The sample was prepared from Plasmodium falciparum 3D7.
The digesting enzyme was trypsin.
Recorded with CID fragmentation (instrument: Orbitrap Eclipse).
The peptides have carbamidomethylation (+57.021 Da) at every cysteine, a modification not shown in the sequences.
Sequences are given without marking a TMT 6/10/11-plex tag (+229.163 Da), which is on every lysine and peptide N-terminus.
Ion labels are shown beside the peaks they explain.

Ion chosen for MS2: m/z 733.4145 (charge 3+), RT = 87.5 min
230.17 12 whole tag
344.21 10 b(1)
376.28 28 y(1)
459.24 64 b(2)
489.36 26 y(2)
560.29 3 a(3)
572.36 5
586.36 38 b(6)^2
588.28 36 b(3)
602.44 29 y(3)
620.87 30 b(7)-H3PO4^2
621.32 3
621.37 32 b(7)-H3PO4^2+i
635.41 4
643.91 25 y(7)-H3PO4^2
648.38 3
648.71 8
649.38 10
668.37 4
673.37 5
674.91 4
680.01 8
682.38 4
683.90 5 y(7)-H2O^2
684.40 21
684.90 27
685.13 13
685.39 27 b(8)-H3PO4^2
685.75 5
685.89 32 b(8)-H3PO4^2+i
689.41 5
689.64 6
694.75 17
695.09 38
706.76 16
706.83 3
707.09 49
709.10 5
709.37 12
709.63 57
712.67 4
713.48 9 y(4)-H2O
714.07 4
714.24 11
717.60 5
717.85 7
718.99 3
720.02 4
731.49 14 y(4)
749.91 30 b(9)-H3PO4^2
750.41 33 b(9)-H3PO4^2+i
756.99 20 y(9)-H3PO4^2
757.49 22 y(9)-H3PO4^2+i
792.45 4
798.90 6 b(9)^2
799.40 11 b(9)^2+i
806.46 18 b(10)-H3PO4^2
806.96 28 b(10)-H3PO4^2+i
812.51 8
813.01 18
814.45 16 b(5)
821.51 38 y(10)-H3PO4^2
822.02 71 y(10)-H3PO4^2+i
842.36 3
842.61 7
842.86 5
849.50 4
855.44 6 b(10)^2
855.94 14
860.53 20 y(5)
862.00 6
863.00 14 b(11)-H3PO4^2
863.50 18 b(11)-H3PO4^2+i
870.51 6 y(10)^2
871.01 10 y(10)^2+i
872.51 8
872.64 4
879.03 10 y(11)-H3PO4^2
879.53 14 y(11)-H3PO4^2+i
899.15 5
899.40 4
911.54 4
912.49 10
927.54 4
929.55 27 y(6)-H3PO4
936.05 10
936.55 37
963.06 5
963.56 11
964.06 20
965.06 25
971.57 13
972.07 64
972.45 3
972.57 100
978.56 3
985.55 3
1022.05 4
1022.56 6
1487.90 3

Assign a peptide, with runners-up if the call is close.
{"NDEIIKS(ph)EEIIK": 0.99}

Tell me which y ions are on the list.
y1, y2, y3, y4, y5 and y10.